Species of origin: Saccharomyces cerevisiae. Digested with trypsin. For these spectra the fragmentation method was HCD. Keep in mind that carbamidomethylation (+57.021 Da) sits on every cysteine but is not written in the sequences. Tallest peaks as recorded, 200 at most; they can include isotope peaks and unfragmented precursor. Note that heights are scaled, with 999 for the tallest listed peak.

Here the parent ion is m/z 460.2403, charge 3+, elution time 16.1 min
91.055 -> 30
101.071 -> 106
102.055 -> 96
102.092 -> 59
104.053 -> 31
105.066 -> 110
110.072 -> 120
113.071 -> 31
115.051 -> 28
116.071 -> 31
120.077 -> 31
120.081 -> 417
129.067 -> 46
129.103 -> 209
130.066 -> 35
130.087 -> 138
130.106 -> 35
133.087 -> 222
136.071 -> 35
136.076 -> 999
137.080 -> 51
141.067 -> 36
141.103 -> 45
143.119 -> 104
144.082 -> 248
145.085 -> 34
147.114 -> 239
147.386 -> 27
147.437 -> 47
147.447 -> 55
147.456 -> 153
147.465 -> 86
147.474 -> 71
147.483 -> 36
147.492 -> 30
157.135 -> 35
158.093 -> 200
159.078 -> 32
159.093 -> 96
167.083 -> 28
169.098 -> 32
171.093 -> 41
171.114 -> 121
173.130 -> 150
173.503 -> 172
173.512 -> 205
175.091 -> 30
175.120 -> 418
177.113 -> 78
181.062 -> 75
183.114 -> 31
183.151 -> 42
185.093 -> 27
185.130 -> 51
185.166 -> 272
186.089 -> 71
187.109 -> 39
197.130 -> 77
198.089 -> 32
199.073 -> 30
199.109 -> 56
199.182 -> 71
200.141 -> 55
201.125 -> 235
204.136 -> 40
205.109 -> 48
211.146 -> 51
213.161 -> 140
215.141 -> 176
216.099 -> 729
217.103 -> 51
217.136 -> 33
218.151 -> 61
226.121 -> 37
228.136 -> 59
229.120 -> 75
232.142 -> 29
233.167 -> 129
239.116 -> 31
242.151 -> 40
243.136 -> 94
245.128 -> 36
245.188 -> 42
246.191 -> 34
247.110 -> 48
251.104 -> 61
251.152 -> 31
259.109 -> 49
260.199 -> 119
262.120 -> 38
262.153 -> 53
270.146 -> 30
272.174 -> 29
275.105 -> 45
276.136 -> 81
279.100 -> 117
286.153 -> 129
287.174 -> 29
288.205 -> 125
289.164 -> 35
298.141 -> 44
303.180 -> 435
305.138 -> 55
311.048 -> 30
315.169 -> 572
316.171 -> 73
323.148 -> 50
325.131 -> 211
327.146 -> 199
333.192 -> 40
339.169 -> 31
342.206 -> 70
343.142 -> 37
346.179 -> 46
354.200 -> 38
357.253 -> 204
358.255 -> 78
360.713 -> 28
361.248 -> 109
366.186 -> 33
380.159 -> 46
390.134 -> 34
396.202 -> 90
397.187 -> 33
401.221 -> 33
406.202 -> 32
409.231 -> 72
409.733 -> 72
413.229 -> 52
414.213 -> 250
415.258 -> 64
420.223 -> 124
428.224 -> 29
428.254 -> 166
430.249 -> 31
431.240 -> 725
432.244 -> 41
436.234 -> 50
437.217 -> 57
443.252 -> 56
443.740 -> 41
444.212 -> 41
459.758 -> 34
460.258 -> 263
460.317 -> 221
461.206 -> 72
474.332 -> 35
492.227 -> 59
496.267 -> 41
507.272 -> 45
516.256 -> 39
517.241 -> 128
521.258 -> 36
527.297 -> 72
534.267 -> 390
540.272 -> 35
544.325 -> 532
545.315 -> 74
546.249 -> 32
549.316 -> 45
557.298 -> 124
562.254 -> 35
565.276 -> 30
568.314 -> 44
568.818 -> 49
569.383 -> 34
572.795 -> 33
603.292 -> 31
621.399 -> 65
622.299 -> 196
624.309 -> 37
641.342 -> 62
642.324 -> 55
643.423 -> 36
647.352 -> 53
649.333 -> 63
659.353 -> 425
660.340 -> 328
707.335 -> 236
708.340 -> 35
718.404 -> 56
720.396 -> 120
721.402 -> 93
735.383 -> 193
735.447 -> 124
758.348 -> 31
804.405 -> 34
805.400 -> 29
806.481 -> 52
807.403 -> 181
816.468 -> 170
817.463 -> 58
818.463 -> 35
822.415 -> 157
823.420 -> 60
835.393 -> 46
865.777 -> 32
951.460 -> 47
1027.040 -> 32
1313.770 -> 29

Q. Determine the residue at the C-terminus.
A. Arginine (R).

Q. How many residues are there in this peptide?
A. 11 residues long.

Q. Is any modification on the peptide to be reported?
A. No, there is none to report.

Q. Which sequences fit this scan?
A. SQVLEYDLQQR (0.99)

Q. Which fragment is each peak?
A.
175.120 → y1
303.180 → y2
431.240 → y3
544.325 → y4
659.353 → y5
822.415 → y6
951.460 → y7
216.099 → b2
315.169 → b3
428.254 → b4
557.298 → b5
835.393 → b7
158.093 → y1-NH3
286.153 → y2-NH3
413.229 → y3-H2O
414.213 → y3-NH3
527.297 → y4-NH3
641.342 → y5-H2O
642.324 → y5-NH3
804.405 → y6-H2O
198.089 → b2-H2O
199.073 → b2-NH3
298.141 → b3-NH3
540.272 → b5-NH3
287.174 → a3
342.206 → VLE internal
406.202 → LEY internal
101.071 → imm Q
102.055 → imm E
136.076 → imm Y
137.080 → imm Y isotope
217.103 → b2 isotope
316.171 → b3 isotope
432.244 → y3 isotope
823.420 → y6 isotope

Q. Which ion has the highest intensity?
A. m/z 136.076: imm Y, the immonium ion of tyrosine.